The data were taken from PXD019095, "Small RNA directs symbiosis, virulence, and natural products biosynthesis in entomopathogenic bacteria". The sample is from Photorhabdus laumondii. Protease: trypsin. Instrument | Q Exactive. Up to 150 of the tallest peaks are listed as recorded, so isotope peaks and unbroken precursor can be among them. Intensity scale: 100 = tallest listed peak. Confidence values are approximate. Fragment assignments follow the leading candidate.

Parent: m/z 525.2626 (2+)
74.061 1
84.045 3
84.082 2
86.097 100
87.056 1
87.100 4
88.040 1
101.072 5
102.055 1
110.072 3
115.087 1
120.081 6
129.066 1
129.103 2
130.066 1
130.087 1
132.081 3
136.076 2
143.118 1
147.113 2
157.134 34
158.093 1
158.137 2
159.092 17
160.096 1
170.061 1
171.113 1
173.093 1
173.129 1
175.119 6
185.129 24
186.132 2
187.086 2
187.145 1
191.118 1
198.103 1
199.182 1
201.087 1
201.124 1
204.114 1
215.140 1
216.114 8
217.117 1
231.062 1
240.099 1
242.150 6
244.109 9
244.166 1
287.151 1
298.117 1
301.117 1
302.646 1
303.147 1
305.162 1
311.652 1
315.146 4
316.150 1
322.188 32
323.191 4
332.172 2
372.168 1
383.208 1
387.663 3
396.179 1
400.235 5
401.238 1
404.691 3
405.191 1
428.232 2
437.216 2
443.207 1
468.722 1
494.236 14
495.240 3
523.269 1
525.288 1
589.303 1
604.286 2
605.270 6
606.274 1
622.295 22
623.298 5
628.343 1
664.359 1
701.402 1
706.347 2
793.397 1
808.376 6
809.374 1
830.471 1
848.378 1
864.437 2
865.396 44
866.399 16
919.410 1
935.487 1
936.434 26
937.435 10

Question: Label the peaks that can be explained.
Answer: imm(Q-NH3) (84.045), imm(L/I) (86.097), imm(L/I) iso1 (87.100), imm(D) (88.040), imm(Q) (101.072), imm(F) (120.081), internal AG (129.066), a2 (157.134), y1-NH3 (158.093), a2 iso1 (158.137), imm(W) (159.092), imm(W) iso1 (160.096), y1 (175.119), b2 (185.129), b2 iso1 (186.132), internal GW-CO (216.114), internal GW-CO iso1 (217.117), b3 (242.150), internal GW (244.109), internal WQ-CO (287.151), internal QGD (301.117), y5-H2O²⁺ (302.646), y5-H2O²⁺ iso1 (303.147), y2-NH3 (305.162), y5²⁺ (311.652), internal WQ (315.146), internal WQ iso1 (316.150), y2 (322.188), y2 iso1 (323.191), internal GWQ (372.168), y6-NH3²⁺ (396.179), a4 (400.235), a4 iso1 (401.238), y6²⁺ (404.691), y6²⁺ iso1 (405.191), b4 (428.232), y3 (437.216), internal AGWQ (443.207), y8²⁺ (468.722), y4 (494.236), y4 iso1 (495.240), y5-H2O (604.286), y5-NH3 (605.270), y5-NH3 iso1 (606.274), y5 (622.295), y5 iso1 (623.298), y6 (808.376), y6 iso1 (809.374), y7-NH3 (848.378), y7 (865.396), y7 iso1 (866.399), y8-NH3 (919.410), y8 (936.434), y8 iso1 (937.435)

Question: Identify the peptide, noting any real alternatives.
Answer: IAGWQGDFR (0.99)